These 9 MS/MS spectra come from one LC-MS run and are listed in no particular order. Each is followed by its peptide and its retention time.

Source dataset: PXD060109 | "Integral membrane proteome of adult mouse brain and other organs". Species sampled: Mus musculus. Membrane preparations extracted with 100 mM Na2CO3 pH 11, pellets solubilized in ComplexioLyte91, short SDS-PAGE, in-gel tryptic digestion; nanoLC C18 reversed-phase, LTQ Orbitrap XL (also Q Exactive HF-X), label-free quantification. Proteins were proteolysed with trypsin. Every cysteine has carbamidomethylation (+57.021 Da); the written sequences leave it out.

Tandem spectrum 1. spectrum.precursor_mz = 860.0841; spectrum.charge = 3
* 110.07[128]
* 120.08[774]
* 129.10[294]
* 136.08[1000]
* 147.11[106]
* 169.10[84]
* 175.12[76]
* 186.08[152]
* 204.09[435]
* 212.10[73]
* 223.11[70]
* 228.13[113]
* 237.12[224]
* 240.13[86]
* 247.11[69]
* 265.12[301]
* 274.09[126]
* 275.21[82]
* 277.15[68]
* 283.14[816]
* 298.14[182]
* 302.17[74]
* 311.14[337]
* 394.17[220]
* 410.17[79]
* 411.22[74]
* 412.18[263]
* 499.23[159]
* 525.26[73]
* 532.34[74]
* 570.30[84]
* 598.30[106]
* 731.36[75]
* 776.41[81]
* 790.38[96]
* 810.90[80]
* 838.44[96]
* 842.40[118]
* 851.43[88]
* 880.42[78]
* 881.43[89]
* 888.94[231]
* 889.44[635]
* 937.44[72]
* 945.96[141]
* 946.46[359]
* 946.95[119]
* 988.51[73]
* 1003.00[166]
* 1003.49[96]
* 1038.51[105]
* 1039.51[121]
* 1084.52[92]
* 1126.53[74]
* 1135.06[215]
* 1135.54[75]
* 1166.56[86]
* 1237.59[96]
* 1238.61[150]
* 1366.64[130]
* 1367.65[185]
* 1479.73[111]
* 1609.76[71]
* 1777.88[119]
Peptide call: FYTYINPAEIEAQFDEDEKKK 99%
Matched peaks: 136.08 -> immonium Y; 283.14 -> a2; 120.08 -> immonium F; 311.14 -> b2; 265.12 -> internal YT; 129.10 -> y1-H2O; 412.18 -> b3; 888.94 -> y15++; 237.12 -> internal YT-CO; 394.17 -> b3-H2O; 1367.65 -> y11 isotope; 298.14 -> internal PAE; 945.96 -> y16++; 1366.64 -> y11; 1039.51 -> y8 isotope; 228.13 -> internal IN; 1479.73 -> y12; 147.11 -> y1; 1038.51 -> y8; 1237.59 -> y10; 881.43 -> b7-H2O; 1166.56 -> y9; 169.10 -> internal PA; 275.21 -> y2; 776.41 -> y6; 880.42 -> y15-NH3++; 731.36 -> y12-H2O++; 532.34 -> y4; 411.22 -> internal PAEI; 212.10 -> internal NP; 937.44 -> y16-NH3++; 247.11 -> internal YT-H2O; 277.15 -> internal YI
Retention time: 123.2 min

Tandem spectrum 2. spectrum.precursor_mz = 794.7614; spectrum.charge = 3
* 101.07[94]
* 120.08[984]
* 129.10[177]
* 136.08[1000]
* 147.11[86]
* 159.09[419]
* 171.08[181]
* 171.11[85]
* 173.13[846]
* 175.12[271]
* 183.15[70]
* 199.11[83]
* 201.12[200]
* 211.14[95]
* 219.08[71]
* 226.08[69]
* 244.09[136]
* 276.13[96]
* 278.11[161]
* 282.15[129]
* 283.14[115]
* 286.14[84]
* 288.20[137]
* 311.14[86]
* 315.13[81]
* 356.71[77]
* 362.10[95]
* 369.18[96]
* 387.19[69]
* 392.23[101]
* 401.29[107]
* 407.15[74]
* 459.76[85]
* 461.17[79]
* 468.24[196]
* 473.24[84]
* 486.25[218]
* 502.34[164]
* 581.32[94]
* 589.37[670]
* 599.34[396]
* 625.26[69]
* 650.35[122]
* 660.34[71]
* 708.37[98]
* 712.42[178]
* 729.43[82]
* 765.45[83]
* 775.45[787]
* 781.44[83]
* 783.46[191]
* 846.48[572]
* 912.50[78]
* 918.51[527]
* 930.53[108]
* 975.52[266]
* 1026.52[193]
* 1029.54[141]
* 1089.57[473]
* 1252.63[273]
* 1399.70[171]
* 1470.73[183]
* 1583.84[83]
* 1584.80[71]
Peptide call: SLPTTSVIIAFYNEAWSTLLR 95%
Matched peaks: 136.08 -> immonium Y; 120.08 -> immonium F; 173.13 -> a2; 775.45 -> y6; 589.37 -> y5; 846.48 -> y7; 1089.57 -> y9; 159.09 -> immonium W; 599.34 -> internal PTTSVI; 1252.63 -> y10; 175.12 -> y1; 975.52 -> y8; 486.25 -> internal PTTSV; 201.12 -> b2; 1470.73 -> y12; 1399.70 -> y11; 502.34 -> y4; 278.11 -> internal YN; 288.20 -> y2; 244.09 -> internal NE; 283.14 -> internal FY-CO; 401.29 -> y3; 211.14 -> internal LP; 311.14 -> internal FY; 171.11 -> internal PT-CO; 199.11 -> internal PT; 781.44 -> b8-H2O; 315.13 -> internal NEA; 407.15 -> internal YNE; 183.15 -> internal LP-CO; 226.08 -> internal NE-H2O; 387.19 -> internal PTTS
Retention time: 148.9 min

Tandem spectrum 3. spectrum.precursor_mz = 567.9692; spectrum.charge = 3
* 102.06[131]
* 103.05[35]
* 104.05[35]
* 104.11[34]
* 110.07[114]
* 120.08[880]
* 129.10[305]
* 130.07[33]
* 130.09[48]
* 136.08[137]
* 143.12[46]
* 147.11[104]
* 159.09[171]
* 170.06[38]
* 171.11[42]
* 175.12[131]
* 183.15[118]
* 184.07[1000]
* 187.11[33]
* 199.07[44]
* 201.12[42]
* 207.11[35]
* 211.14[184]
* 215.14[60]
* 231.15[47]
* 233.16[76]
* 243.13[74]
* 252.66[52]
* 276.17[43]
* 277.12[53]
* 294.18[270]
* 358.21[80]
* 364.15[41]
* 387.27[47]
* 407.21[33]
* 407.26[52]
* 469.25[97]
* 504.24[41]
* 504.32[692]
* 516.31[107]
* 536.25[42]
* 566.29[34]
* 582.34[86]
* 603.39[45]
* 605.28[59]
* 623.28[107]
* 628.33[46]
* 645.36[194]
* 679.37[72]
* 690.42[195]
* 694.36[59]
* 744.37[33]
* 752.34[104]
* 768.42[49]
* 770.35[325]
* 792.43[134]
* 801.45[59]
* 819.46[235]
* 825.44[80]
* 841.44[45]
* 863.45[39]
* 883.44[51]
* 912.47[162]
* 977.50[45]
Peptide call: KMFESFIESVPLFK 99%
Matched peaks: 120.08 -> immonium F; 504.32 -> y4; 770.35 -> b6; 129.10 -> y1-H2O; 294.18 -> y2; 819.46 -> y7; 690.42 -> y6; 211.14 -> internal PL; 102.06 -> immonium E; 183.15 -> internal PL-CO; 623.28 -> b5; 752.34 -> b6-H2O; 147.11 -> y1; 358.21 -> internal PLF; 243.13 -> internal IE; 215.14 -> internal IE-CO; 605.28 -> b5-H2O; 801.45 -> y7-H2O; 277.12 -> internal FE; 252.66 -> y4++; 407.26 -> y3; 883.44 -> b7; 130.09 -> y1-NH3; 603.39 -> y5; 276.17 -> y2-H2O; 536.25 -> b4; 364.15 -> internal FES; 104.05 -> immonium M; 407.21 -> b3; 187.11 -> internal SV
Retention time: 134.2 min

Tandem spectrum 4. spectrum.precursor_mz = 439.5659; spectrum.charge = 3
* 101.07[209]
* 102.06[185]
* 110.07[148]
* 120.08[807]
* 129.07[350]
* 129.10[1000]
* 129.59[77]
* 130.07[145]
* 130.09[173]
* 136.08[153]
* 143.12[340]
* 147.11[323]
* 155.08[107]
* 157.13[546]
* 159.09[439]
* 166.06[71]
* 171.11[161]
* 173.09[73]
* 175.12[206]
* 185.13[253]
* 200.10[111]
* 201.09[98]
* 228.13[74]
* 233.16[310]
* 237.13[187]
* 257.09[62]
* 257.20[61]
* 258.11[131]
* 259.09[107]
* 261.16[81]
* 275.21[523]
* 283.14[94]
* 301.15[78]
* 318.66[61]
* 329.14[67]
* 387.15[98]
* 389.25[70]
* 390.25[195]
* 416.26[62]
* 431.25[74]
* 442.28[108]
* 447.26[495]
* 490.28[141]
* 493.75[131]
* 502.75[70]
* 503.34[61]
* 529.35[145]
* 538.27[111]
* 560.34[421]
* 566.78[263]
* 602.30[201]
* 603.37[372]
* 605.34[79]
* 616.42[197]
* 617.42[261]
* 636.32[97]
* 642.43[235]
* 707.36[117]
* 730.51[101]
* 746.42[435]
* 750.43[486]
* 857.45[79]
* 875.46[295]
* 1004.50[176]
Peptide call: LAGAEEWLGDKK 99%
Matched peaks: 129.10 -> y1-H2O; 157.13 -> a2; 275.21 -> y2; 447.26 -> y4; 159.09 -> immonium W; 746.42 -> y6; 560.34 -> y5; 147.11 -> y1; 875.46 -> y7; 566.78 -> y10++; 185.13 -> b2; 602.30 -> y11++; 102.06 -> immonium E; 1004.50 -> y8; 130.09 -> y1-NH3; 258.11 -> internal GAE; 493.75 -> y8-H2O++; 538.27 -> y9++; 200.10 -> internal AGA; 387.15 -> internal GAEE; 857.45 -> y7-H2O; 301.15 -> internal GDK; 129.59 -> y2-NH3++; 502.75 -> y8++; 329.14 -> internal AGAE; 257.20 -> y2-H2O
Retention time: 73.5 min

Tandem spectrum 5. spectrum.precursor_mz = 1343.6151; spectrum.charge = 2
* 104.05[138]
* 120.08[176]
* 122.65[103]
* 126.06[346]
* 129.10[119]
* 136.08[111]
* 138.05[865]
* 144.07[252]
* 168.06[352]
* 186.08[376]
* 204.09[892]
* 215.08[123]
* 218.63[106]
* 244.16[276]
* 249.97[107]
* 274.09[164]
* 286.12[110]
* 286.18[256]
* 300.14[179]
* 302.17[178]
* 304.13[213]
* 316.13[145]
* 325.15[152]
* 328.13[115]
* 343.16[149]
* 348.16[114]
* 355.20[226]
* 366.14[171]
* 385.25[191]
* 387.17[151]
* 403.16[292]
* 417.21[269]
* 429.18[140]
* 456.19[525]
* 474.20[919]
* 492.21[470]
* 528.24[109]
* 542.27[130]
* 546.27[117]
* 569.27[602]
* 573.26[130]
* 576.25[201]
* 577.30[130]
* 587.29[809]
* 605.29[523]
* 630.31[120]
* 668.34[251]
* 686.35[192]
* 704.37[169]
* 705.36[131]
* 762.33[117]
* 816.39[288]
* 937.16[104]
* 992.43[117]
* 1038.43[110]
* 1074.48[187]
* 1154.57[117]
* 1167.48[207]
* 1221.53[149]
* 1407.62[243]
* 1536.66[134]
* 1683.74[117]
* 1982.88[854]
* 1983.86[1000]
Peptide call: STMTALVPMAFEWFEEWQEEPK 99%
Matched peaks: 474.20 -> b5-H2O; 1982.88 -> y15; 587.29 -> b6-H2O; 605.29 -> b6; 492.21 -> b5; 403.16 -> b4-H2O; 816.39 -> y6; 244.16 -> y2; 417.21 -> internal MTAL; 286.18 -> internal TAL; 1407.62 -> y10; 355.20 -> y3-H2O; 304.13 -> internal MTA; 576.25 -> internal PMAFE; 686.35 -> b7-H2O; 385.25 -> internal TALV; 1074.48 -> y8; 300.14 -> internal PMA; 120.08 -> immonium F; 704.37 -> b7; 1221.53 -> y9; 104.05 -> immonium M; 1536.66 -> y11; 577.30 -> a6; 630.31 -> y5; 129.10 -> y1-H2O; 1683.74 -> y12; 286.12 -> internal MTA-H2O
Retention time: 147.5 min

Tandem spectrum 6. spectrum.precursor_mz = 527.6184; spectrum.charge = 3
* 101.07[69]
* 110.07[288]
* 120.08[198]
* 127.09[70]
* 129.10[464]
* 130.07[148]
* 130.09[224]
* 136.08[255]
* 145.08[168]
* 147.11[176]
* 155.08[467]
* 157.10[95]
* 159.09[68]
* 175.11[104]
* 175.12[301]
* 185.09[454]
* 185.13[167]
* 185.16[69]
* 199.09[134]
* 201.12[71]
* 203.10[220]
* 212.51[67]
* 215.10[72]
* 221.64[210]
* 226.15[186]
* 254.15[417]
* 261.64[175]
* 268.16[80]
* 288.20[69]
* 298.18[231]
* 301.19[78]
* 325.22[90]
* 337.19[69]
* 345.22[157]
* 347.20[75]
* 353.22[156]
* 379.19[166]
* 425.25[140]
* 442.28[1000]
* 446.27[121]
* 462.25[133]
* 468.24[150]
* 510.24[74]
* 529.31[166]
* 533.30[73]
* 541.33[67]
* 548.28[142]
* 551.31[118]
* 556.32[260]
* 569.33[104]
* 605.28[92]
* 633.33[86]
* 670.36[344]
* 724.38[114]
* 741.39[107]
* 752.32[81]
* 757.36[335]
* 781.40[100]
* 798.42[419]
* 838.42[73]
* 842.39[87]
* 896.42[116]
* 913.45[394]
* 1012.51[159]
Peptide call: TTLPGVVDGANNPGIR 99%
Matched peaks: 442.28 -> y4; 155.08 -> internal PG; 129.10 -> internal GV-CO; 185.09 -> b2-H2O; 798.42 -> y8; 254.15 -> internal PGV; 913.45 -> y9; 670.36 -> y6; 175.12 -> y1; 556.32 -> y5; 298.18 -> b3-H2O; 203.10 -> b2; 221.64 -> y4++; 1012.51 -> y10; 345.22 -> y3; 353.22 -> internal PGVV; 468.24 -> internal PGVVD; 425.25 -> y4-NH3; 551.31 -> b6-H2O; 896.42 -> y9-NH3; 724.38 -> y7-NH3; 741.39 -> y7; 569.33 -> b6; 175.11 -> a2; 781.40 -> y8-NH3; 157.10 -> internal GV; 633.33 -> y13++; 268.16 -> internal LPG; 215.10 -> internal VD; 127.09 -> internal PG-CO; 288.20 -> y2; 541.33 -> a6
Likely co-fragmented peptide: DRFWM[Oxidation]VVKEDGHM[Oxidation]VTAR (4+), giving 347.20 -> y3; 446.27 -> y4; 605.28 -> b4; 752.32 -> b5
Retention time: 80.3 min

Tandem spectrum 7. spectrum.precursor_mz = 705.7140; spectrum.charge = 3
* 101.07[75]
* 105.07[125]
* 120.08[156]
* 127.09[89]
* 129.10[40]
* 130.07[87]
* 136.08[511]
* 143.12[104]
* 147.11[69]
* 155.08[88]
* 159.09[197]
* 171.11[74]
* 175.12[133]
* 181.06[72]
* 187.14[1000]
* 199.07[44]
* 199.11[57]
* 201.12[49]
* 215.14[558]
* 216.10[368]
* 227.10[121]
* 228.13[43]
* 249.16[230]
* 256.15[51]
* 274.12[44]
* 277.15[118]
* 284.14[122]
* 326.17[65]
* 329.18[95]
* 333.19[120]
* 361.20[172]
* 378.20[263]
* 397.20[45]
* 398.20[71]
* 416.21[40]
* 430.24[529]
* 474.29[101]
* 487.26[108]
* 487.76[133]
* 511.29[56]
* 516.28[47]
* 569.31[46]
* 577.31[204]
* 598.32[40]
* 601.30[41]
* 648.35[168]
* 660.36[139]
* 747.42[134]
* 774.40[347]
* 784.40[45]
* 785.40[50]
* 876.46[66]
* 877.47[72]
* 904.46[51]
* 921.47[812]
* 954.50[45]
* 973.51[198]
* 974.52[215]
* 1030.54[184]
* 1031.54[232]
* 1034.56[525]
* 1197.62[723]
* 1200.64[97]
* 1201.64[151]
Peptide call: SQLSLSWLGLGPEVAFPWK 99%
Matched peaks: 430.24 -> y3; 216.10 -> b2; 1031.54 -> y9 isotope; 974.52 -> y8 isotope; 577.31 -> y4; 973.51 -> y8; 159.09 -> immonium W; 1030.54 -> y9; 648.35 -> y5; 120.08 -> immonium F; 747.42 -> y6; 487.76 -> y8++ isotope; 487.26 -> y8++; 1200.64 -> y11; 329.18 -> b3; 101.07 -> immonium Q; 877.47 -> y7 isotope; 398.20 -> b4-H2O; 147.11 -> y1; 876.46 -> y7; 326.17 -> internal PEV; 511.29 -> b5-H2O; 785.40 -> y14-NH3++; 954.50 -> b9-H2O; 784.40 -> b7-H2O; 199.07 -> b2-NH3; 228.13 -> internal GLG; 129.10 -> y1-H2O; 416.21 -> b4; 598.32 -> b6-H2O
Retention time: 141.1 min

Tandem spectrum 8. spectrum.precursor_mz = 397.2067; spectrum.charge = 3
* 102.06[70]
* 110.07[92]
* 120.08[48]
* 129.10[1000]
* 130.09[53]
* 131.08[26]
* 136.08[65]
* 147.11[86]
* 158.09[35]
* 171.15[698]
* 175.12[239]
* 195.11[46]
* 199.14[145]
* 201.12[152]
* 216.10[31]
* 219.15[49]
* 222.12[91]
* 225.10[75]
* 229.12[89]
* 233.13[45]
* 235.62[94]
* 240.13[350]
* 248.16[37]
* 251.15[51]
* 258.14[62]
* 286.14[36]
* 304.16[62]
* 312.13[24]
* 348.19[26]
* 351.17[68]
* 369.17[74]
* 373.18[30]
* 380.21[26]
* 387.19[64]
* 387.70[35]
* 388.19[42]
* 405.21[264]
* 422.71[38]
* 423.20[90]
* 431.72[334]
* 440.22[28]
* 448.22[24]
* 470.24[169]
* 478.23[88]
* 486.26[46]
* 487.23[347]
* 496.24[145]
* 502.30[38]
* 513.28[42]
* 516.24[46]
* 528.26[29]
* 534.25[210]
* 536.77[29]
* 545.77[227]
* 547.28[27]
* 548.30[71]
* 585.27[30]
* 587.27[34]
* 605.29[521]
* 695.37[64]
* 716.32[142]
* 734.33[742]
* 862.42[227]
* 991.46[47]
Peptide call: VVEKEAETER 99%
Matched peaks: 734.33 -> y6; 171.15 -> a2; 605.29 -> y5; 240.13 -> internal EK-H2O; 487.23 -> y8-H2O++; 431.72 -> y7++; 405.21 -> y3; 175.12 -> y1; 545.77 -> y9++; 862.42 -> y7; 534.25 -> y4; 201.12 -> internal VE-CO; 496.24 -> y8++; 199.14 -> b2; 716.32 -> y6-H2O; 423.20 -> y7-NH3++; 229.12 -> internal VE; 102.06 -> immonium E; 304.16 -> y2; 258.14 -> internal EK; 991.46 -> y8; 516.24 -> y4-H2O; 486.26 -> internal VEKE; 422.71 -> y7-H2O++; 158.09 -> y1-NH3; 587.27 -> y5-H2O; 536.77 -> y9-H2O++
Retention time: 20.0 min

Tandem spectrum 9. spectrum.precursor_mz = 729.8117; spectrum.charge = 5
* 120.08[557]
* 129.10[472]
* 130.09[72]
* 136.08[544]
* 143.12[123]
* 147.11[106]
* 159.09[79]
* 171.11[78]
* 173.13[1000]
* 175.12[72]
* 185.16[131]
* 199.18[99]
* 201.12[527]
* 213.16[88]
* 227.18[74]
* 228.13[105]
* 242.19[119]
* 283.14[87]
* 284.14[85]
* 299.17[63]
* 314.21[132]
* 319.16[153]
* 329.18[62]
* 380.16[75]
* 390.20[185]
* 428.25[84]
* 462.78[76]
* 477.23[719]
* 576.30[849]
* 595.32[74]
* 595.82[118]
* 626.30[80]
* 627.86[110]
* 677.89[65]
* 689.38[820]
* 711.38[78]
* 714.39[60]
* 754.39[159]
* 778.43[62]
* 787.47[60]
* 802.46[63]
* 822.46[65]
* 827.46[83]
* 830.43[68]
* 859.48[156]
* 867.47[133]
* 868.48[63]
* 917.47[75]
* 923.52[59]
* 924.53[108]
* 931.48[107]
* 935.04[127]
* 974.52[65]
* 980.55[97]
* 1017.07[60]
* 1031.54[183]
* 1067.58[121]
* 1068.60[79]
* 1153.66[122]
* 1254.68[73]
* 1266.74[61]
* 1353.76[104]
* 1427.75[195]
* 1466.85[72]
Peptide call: SILNASAAVALKDVIFYSILKPWLGDGLLVSAGDK 99%
Matched peaks: 173.13 -> a2; 576.30 -> y6; 689.38 -> y7; 477.23 -> y5; 120.08 -> immonium F; 136.08 -> immonium Y; 201.12 -> b2; 129.10 -> y1-H2O; 1427.75 -> y14; 390.20 -> y4; 1031.54 -> y11; 859.48 -> y9; 319.16 -> y3; 314.21 -> b3; 185.16 -> internal VI-CO; 935.04 -> y18++; 143.12 -> internal AV-CO; 242.19 -> internal LK; 627.86 -> b13++; 147.11 -> y1; 228.13 -> internal LN; 1353.76 -> b14; 199.18 -> internal IL-CO; 980.55 -> b19-NH3++; 213.16 -> internal VI; 284.14 -> internal PW; 428.25 -> b4; 827.46 -> b9; 626.30 -> internal PWLGDG; 159.09 -> immonium W; 171.11 -> internal AV; 711.38 -> b8-NH3; 227.18 -> internal IL; 1466.85 -> b15; 130.09 -> y1-NH3; 974.52 -> y10; 802.46 -> y8; 299.17 -> internal LNA; 778.43 -> y15++; 329.18 -> internal SAAV; 714.39 -> y14++; 923.52 -> b18-H2O++
Retention time: 148.7 min